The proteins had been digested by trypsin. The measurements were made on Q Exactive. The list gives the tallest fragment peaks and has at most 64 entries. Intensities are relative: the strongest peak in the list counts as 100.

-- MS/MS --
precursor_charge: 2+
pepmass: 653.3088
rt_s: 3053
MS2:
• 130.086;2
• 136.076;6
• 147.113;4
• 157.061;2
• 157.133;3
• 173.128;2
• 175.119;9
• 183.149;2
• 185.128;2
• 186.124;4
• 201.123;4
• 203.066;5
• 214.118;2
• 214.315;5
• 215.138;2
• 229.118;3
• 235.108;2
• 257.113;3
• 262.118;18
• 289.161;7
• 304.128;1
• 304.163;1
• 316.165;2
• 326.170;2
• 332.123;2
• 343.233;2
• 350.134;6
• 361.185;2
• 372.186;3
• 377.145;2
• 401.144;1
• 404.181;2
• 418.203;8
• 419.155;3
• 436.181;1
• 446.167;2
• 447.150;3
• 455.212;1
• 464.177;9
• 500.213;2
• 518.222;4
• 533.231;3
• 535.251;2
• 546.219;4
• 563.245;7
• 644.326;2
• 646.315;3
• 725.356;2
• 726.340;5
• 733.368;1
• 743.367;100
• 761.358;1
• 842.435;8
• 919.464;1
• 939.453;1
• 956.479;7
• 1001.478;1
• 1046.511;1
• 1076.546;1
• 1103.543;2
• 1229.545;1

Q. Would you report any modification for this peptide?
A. None to report.

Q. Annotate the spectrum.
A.
y1: 175.12
y2: 289.16
y3: 418.20
y4: 533.23
y5: 646.32
y6: 743.37
y6^2+: 372.19
y7: 842.44
y8: 956.48
y9: 1103.54
b2: 203.07
b3: 350.13
b4: 464.18
b5: 563.25
y6-18: 725.36
y6-17: 726.34
y8-17: 939.45
b3-18: 332.12
b4-18: 446.17
b4-17: 447.15
b5-17: 546.22
a4: 436.18
a5: 535.25
int. NV-28: 186.12
int. LD-28: 201.12
int. NV: 214.12
int. LD: 229.12
int. FN: 262.12
int. PLD: 326.17
int. FNV: 361.19
int. DFN: 377.15
int. PLDE: 455.21

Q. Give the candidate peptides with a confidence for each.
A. {"SDFNVPLDENR": 0.99}

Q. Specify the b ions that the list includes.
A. b2, b3, b4 and b5.

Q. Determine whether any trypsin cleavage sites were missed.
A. Count: 0.